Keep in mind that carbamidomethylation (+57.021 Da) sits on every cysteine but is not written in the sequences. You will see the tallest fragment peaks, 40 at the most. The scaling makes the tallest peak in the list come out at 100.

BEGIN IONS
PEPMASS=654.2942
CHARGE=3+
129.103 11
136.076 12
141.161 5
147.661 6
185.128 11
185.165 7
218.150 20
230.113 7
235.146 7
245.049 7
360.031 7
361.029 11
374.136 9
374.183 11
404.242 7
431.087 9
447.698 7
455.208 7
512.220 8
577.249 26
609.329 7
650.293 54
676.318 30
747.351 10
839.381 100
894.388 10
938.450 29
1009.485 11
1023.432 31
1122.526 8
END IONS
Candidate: KFMQDPM[Oxidation]EVYVDDEAK, very strong
Theoretical neutral mass: 1959.8594 Da; Share of listed intensity explained: 76%; Protein match: RNA helicase (LOC118274820, A0A2H1VKS8); Residues: 239-254; Residues the ladder does not order: K1-D5, D12-E14, A15-K16
Marked peaks: 218.150: y2 +AK, 577.249: y5 +DDE, 676.318: y6 +V, 839.381: y7 +Y, 938.450: y8 +V, 650.293: b5, 747.351: b6 +P, 374.183: b6 2+, 894.388: b7 +M[Oxidation], 447.698: b7 2+, 1023.432: b8 +E, 512.220: b8 2+, 129.103: y1-H2O, 374.136: int(PM[Oxidation]E), 136.076: Y immonium

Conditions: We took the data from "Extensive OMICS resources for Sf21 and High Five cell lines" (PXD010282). Organisms in this study: Spodoptera frugiperda and Trichoplusia ni. The sample: strain: High Five; material: cells; extract: tryptic peptides, high pH reversed-phase prefractionated; method: MaxQuant Andromeda peak list, HCD FTMS. The peptides result from digestion with trypsin. Processing: isotope clusters collapsed and converted to charge 1; other peaks left as measured.